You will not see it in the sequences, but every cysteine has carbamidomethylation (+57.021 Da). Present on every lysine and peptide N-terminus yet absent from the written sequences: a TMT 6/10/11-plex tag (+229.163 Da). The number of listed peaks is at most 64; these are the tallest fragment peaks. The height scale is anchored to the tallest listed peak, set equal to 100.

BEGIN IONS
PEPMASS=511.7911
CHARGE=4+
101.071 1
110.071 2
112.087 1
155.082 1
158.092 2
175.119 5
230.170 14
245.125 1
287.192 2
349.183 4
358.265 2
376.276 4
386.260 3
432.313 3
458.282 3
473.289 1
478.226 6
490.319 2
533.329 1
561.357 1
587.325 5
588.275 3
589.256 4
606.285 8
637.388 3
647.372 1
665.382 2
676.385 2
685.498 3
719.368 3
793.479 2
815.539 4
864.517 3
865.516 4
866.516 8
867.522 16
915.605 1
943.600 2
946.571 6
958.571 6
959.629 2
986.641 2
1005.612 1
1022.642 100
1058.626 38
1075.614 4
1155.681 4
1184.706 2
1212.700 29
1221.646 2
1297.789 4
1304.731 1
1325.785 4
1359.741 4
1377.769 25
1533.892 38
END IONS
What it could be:
* KVEQDPGLLQESSR, 99%
Modified residues: only the fixed ones | Calculated monoisotopic mass: 2043.1366 Da | Precursor mass error: -0.6 ppm | Taxon: Homo sapiens | Neutral mass: 2043.135 Da | Order not fixed by the main ion series: K1-E3
Ion assignments:
175.119 → y1 +R
349.183 → y3 +SS
478.226 → y4 +E
606.285 → y5 +Q
719.368 → y6 +L
815.539 → b3 +KVE
943.600 → b4 +Q
1058.626 → b5 +D
1155.681 → b6 +P
1212.700 → b7 +G
1325.785 → b8 +L
158.092 → y1-17
245.125 → y2-17
588.275 → y5-18
589.256 → y5-17
915.605 → a4
1184.706 → a7
1297.789 → a8
101.071 → immonium Q
112.087 → immonium R-17
230.170 → tag ion

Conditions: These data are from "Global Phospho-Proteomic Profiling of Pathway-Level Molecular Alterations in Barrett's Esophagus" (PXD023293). Species sampled: Homo sapiens. Sample details: material: esophageal biopsy; multiplexed: Barrett's esophagus, paired adjacent normal and non-Barrett's control biopsies. Digestion enzyme: trypsin. Data acquired on Q Exactive HF-X. Fragment m/z values are singly charged equivalents where a charge could be assigned, and as recorded otherwise.